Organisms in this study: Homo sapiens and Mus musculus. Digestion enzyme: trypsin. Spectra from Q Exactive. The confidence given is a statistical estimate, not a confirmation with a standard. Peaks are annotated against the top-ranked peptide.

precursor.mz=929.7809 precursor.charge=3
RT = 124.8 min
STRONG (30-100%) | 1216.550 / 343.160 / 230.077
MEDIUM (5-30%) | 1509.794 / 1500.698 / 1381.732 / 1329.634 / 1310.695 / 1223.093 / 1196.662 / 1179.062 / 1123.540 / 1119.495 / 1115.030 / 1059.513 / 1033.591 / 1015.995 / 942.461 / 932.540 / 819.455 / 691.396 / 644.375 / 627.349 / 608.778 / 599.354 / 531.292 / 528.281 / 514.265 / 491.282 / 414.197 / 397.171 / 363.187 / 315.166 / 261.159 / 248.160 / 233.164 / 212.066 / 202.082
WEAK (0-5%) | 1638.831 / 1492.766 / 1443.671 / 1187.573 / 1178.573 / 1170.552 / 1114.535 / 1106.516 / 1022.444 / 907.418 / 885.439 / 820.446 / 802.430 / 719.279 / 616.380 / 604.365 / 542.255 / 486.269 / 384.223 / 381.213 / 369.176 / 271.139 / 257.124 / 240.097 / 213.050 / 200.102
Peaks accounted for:
| m/z | ion |
|---|---|
| 200.102 | int. AQ |
| 202.082 | a2 |
| 212.066 | b2-18 |
| 213.050 | b2-17 |
| 230.077 | b2 |
| 248.160 | y2 |
| 257.124 | int. QQ |
| 315.166 | a3 |
| 343.160 | b3 |
| 363.187 | y3 |
| 397.171 | b4-17 |
| 414.197 | b4 |
| 491.282 | y4 |
| 514.265 | a5 |
| 542.255 | b5 |
| 604.365 | y5 |
| 691.396 | y6 |
| 802.430 | y7-17 |
| 819.455 | y7 |
| 885.439 | y15^2+ |
| 932.540 | y8 |
| 942.461 | y16^2+ |
| 1015.995 | y17^2+ |
| 1033.591 | y9 |
| 1059.513 | y18^2+ |
| 1114.535 | y19-18^2+ |
| 1115.030 | y19-17^2+ |
| 1123.540 | y19^2+ |
| 1178.573 | y20-18^2+ |
| 1179.062 | y20-17^2+ |
| 1187.573 | y20^2+ |
| 1196.662 | y10 |
| 1223.093 | y21^2+ |
| 1310.695 | y11 |
| 1381.732 | y12 |
| 1492.766 | y13-17 |
| 1509.794 | y13 |
| 1638.831 | y14 |
Putative peptide: DNLAQQSFNMEQANYTIQSLKDTK
Assignment confidence: 99%
PTMs: none
Precursor error: +1.0 ppm
Matched intensity: 57%
Backbone bonds with an ion: 21 of 23
Residues whose order the peaks leave open: D1-N2, T23-K24
Likely interfering peptide: LFVGNLPPDITEEEMR, charge 2, m/z 930.47; its peaks: b2 261.159, b5 531.292, b6 644.375, y7 907.418, y8 1022.444, y9 1119.495, y10 1216.550, y11 1329.634, y12 1443.671, y13 1500.698